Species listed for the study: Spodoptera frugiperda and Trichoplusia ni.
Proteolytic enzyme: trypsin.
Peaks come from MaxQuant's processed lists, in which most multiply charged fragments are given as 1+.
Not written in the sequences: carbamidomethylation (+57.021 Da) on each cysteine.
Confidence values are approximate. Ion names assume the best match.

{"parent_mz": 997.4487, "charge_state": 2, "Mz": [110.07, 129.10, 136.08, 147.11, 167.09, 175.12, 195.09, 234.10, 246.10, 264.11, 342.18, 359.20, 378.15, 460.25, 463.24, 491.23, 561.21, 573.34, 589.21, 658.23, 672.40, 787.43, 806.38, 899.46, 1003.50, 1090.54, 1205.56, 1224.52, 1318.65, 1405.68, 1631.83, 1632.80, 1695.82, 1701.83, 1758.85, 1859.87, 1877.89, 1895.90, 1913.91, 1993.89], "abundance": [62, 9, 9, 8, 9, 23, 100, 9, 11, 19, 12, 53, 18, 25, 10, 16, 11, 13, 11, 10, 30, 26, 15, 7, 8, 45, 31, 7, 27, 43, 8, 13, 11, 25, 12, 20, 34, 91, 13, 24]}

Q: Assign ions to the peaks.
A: 110.07 (imm H); 167.09 (a2); 175.12 (y1); 195.09 (b2); 264.11 (b3-H3PO4); 342.18 (y3-NH3); 359.20 (y3); 378.15 (b4-H3PO4); 460.25 (y4); 491.23 (b5-H3PO4); 561.21 (a5); 573.34 (y5); 589.21 (b5); 658.23 (b6-H2O); 672.40 (y6); 787.43 (y7); 806.38 (b8-H3PO4); 1003.50 (y9); 1090.54 (y10); 1205.56 (y11); 1224.52 (b12-H3PO4); 1318.65 (y12); 1405.68 (y13); 1632.80 (y15); 1701.83 (y16-H3PO4); 1758.85 (y17-H3PO4); 1993.89 (prec)

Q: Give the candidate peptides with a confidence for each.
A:
- HGS[+79.9663]NLSLDSTDDVLTPSR | 99%

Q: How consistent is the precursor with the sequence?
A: +1.9 ppm, based on a calculated m/z of 997.4468.